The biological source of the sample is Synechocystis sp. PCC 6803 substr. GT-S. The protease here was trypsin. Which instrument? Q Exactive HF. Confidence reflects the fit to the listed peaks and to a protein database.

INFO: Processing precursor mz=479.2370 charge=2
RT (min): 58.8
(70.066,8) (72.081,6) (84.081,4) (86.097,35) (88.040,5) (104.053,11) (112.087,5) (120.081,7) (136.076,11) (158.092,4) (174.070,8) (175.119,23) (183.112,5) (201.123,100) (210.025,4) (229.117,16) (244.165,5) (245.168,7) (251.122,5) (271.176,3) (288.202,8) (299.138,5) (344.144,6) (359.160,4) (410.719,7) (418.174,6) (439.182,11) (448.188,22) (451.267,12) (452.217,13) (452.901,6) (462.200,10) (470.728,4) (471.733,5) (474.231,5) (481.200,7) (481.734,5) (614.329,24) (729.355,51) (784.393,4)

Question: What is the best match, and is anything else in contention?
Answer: DLDYYLR, very strong, 99%

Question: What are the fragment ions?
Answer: 175.119: y1, 288.202: y2, 451.267: y3, 614.329: y4, 729.355: y5, 229.117: b2, 344.144: b3, 158.092: y1-NH3, 271.176: y2-NH3, 88.040: a1, 201.123: a2, 470.728: precursor-NH3 2+, 86.097: imm L/I, 112.087: imm R-NH3, 136.076: imm Y

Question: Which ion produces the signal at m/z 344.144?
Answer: It is b3 at m/z 344.144: the first 3 residues (DLD), charge 1+.

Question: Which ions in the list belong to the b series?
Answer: b2 and b3.

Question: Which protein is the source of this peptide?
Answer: Allophycocyanin beta chain (apcB, Q01952), residues 84 to 90.